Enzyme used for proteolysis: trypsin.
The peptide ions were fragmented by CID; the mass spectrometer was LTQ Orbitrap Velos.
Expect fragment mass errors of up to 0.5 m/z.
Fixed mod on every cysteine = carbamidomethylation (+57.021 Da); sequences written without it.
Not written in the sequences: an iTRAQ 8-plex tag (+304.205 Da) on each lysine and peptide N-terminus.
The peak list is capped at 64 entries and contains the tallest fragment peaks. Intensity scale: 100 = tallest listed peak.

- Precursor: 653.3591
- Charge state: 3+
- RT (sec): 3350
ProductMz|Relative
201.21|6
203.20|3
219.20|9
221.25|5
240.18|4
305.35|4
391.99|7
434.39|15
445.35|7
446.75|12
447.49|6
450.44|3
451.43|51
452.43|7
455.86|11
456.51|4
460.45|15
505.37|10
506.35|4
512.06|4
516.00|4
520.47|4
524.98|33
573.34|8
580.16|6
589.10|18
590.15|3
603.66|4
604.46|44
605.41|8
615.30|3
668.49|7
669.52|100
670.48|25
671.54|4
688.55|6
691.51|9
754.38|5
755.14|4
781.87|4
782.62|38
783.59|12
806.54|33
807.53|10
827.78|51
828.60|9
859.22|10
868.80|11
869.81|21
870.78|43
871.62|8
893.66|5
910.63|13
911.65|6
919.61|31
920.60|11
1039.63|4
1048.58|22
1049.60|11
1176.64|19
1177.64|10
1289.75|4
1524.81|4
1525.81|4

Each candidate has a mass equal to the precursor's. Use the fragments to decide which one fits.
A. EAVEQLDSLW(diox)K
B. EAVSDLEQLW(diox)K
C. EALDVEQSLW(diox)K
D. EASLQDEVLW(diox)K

Candidate B.

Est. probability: 0.90
Ion assignments: y1 (451.43) | y2 (669.52) | y3 (782.62) | y3(2+) (391.99) | y4 (910.63) | y4(2+) (455.86) | y5 (1039.63) | y5(2+) (520.47) | y10 (1524.81) | b1 (434.39) | b2 (505.37) | b3 (604.46) | b4 (691.51) | b5 (806.54) | b6 (919.61) | b6(2+) (460.45) | b7 (1048.58) | b7(2+) (524.98) | b8 (1176.64) | b8(2+) (589.10) | b9 (1289.75) | y4-NH3 (893.66) | b7-H2O(2+) (516.00) | y1 isotope (452.43) | b2 isotope (506.35) | b3 isotope (605.41) | y2 isotope (670.48) | y3 isotope (783.59) | b5 isotope (807.53) | y4 isotope (911.65) | b6 isotope (920.60) | b7 isotope (1049.60) | b8 isotope (1177.64) | y10 isotope (1525.81)